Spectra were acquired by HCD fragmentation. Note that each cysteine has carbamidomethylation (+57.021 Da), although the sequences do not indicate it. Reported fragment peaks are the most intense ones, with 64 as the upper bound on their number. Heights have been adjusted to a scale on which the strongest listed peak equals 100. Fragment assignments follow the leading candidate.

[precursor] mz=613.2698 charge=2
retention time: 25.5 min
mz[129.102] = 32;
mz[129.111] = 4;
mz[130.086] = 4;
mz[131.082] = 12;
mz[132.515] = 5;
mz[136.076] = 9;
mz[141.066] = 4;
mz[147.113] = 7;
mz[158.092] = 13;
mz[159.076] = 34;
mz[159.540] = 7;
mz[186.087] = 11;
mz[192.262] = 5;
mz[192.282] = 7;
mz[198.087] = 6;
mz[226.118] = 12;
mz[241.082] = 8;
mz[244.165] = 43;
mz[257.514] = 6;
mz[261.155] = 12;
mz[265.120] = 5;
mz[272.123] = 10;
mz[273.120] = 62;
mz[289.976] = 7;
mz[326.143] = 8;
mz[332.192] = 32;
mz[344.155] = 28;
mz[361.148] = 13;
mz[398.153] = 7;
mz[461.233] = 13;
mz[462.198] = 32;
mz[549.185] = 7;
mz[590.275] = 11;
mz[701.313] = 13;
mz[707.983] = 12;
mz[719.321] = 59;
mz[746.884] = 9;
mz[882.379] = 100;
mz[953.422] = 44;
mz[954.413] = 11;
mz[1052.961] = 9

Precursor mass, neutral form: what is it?
The neutral mass is 1224.525 Da, from (m/z − 1.00728) × 2.

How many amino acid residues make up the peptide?
A total of 11 residues.

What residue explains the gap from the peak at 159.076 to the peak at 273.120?
The interval measures 114.044 and matches asparagine (N), residue mass 114.043.

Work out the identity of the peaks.
* 147.113 = y1
* 261.155 = y2
* 332.192 = y3
* 461.233 = y4
* 590.275 = y5
* 719.321 = y6
* 882.379 = y7
* 953.422 = y8
* 159.076 = b2
* 273.120 = b3
* 344.155 = b4
* 129.102 = y1-H2O
* 130.086 = y1-NH3
* 701.313 = y6-H2O
* 141.066 = b2-H2O
* 326.143 = b4-H2O
* 131.082 = a2
* 158.092 = int. NA-CO
* 186.087 = int. NA
* 136.076 = imm. Y

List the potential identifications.
TGNAYEEEANK
P(correct): 99%

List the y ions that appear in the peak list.
y1, y2, y3, y4, y5, y6, y7 and y8.

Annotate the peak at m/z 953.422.
The ion at m/z 953.422 is y8, corresponding to the last 8 residues (AYEEEANK), charge 1+.